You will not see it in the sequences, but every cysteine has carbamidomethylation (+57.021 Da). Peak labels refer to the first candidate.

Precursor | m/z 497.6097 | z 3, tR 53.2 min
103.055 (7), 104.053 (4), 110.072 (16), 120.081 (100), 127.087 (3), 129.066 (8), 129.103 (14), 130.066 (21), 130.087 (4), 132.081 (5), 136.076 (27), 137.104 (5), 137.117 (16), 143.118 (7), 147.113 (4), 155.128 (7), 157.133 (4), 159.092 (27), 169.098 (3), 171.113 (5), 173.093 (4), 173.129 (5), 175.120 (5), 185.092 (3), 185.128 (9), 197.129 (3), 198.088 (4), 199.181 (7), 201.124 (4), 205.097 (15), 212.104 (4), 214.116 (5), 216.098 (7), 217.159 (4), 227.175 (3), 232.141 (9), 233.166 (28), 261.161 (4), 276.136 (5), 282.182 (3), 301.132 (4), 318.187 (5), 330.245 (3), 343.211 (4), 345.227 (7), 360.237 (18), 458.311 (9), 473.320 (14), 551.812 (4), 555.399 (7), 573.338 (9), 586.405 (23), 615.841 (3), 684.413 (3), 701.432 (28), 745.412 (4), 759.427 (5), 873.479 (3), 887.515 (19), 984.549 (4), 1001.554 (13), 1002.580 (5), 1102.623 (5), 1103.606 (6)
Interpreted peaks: 120.08 is imm(F); 233.17 is a2; 701.43 is y6; 159.09 is imm(W); 586.41 is y5; 887.52 is y7; 360.24 is y3; 205.10 is int(FG); 473.32 is y4; 129.10 is y1-H2O; 1001.55 is y8; 129.07 is int(GA); 143.12 is int(IG-CO); 216.10 is int(TN); 199.18 is int(LI-CO); 171.11 is int(IG); 276.14 is int(FGA); 318.19 is b3; 261.16 is b2; 130.09 is y1-NH3; 147.11 is y1; 343.21 is y3-NH3; 173.09 is int(AT); 198.09 is int(TN-H2O); 551.81 is y9²⁺; 301.13 is int(NW); 684.41 is y6-NH3; 615.84 is y11²⁺; 227.18 is int(LI)
Ranking:
  IFGATNWDLIGRK - very high, 99%
Mods: none
Calculated monoisotopic mass: 1489.8041 Da
Mass error: +2.1 ppm
Share of listed intensity explained: 62%
Backbone bonds with an ion: 10 of 12
Precursor neutral mass: 1489.807 Da
Order taken from the database: I1-F2, G11-R12

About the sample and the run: Derived from Homo sapiens. Conditions of this sample: material: cultured colon cancer cells; method: Q Exactive LC-MS/MS. Fragmentation was done with HCD.